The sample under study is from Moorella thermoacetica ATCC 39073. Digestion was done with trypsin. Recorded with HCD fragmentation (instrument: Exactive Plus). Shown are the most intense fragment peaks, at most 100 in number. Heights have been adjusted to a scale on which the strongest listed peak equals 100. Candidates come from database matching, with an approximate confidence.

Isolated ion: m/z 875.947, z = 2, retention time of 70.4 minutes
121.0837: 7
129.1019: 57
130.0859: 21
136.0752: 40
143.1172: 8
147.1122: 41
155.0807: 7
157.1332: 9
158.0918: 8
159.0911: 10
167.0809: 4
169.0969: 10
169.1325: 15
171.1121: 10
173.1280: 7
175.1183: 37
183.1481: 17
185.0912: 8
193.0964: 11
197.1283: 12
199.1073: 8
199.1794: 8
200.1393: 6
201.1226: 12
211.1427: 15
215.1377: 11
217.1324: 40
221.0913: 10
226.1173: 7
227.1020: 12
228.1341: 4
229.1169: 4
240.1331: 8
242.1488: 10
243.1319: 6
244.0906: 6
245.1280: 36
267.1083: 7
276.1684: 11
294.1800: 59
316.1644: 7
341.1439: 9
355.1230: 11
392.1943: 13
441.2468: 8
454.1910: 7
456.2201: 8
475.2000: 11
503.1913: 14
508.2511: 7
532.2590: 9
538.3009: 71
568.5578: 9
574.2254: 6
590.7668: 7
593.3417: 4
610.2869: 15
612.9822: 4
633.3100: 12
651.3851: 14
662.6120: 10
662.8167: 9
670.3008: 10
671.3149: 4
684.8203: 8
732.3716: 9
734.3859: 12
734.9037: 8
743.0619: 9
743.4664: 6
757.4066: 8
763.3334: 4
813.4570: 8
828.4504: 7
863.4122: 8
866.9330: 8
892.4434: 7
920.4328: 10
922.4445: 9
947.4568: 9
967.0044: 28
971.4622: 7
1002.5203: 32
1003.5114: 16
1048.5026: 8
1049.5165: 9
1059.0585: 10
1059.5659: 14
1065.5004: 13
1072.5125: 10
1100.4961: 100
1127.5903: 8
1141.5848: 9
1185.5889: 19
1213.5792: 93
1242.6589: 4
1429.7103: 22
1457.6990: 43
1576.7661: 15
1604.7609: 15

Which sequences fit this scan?
[Gln->pyro-Glu]-QGDAVRPYTELPFFK (confidence 99%)

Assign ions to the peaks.
147.1122 → y1
294.1800 → y2
441.2468 → y3
538.3009 → y4
651.3851 → y5
1141.5848 → y9
355.1230 → b4
454.1910 → b5
610.2869 → b6
971.4622 → b9
1100.4961 → b10
1213.5792 → b11
1457.6990 → b13
1604.7609 → b14
129.1019 → y1-H2O
130.0859 → y1-NH3
276.1684 → y2-H2O
1185.5889 → a11
1429.7103 → a13
1576.7661 → a14
866.9330 → p-H2O^2+
244.0906 → int(GDA)
392.1943 → int(PFF)
136.0752 → imm Y

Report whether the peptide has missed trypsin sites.
The peptide contains none.

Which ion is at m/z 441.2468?
The ion observed at m/z 441.2468 is y3. It represents the last 3 residues (FFK), charge 1+.

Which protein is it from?
NAD(P)-dependent iron-only hydrogenase diaphorase component flavoprotein (Moth_1718, Q2RHR9), residues 121 to 135 (not unique: other genes encoding it, 1).

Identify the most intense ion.
mz=1100.4961; ion=b10; description=the first 10 residues (QGDAVRPYTE), charge 1+